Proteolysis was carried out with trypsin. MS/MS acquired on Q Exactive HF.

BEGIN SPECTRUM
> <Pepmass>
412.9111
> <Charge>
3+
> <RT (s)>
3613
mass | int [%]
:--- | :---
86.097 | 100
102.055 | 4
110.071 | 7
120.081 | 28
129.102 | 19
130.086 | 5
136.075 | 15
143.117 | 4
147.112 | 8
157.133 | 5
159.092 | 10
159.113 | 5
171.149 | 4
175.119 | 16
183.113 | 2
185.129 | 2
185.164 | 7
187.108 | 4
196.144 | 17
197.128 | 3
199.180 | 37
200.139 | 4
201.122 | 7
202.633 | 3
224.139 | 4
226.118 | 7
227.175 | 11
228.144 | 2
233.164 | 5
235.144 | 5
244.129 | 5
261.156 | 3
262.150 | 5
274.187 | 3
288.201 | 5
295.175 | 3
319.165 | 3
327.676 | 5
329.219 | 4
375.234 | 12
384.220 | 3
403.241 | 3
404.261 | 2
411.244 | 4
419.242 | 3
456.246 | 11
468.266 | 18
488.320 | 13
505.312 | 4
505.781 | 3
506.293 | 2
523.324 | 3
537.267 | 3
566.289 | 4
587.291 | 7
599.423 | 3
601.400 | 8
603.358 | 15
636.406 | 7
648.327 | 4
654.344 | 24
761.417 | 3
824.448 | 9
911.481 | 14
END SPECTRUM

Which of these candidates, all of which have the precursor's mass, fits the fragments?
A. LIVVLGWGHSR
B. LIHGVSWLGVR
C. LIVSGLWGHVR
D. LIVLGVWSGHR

C, that is, LIVSGLWGHVR. Count of matched b and y ions: 6 for A, 4 for B, 12 for C and 5 for D.

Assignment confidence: 0.99
Annotation: 86.097 imm L/I; 110.071 imm H; 159.092 imm W; 159.113 int VS-CO; 175.119 y1; 187.108 int VS; 199.180 a2; 226.118 int VSG-H2O; 227.175 b2; 244.129 int VSG; 274.187 y2; 319.165 y5-NH3²⁺; 327.676 y5²⁺; 384.220 y6²⁺; 411.244 y3; 456.246 y8²⁺; 468.266 y4; 505.781 y9²⁺; 654.344 y5; 824.448 y7; 911.481 y8